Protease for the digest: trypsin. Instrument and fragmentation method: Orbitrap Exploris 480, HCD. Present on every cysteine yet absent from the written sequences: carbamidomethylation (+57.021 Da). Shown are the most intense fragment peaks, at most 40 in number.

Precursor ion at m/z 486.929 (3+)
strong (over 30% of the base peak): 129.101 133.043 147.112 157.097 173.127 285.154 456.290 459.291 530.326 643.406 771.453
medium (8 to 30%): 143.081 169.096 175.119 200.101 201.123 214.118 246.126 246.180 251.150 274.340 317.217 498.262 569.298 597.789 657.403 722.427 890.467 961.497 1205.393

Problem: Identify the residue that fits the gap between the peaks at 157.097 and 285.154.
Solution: Delta = 128.057; match: glutamine (Q) (residue mass 128.059).

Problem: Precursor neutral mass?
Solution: Multiplying (m/z − 1.00728) by 3 gives a neutral mass of 1457.765 Da.

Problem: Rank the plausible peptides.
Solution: GVQAAAASCLAAAAVK (firm)

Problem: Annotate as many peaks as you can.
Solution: a2 at 129.10, Imm-C(cam) at 133.04, internal-AA at 143.08, y1 at 147.11, b2 at 157.10, internal-QA at 200.10, internal-AAA at 214.12, y2 at 246.18, b3 at 285.15, y3 at 317.22, y5 at 459.29, b6 at 498.26, y6 at 530.33, b7 at 569.30, y7 at 643.41, y9 at 890.47, y10 at 961.50

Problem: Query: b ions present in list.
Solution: b2, b3, b6 and b7.

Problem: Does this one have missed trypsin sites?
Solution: There are none.

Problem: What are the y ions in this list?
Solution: y1, y2, y3, y5, y6, y7, y9 and y10.

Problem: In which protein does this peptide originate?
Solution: SWI/SNF complex subunit SMARCC2 (swsn-1, H8ESF3), residues 445 to 460.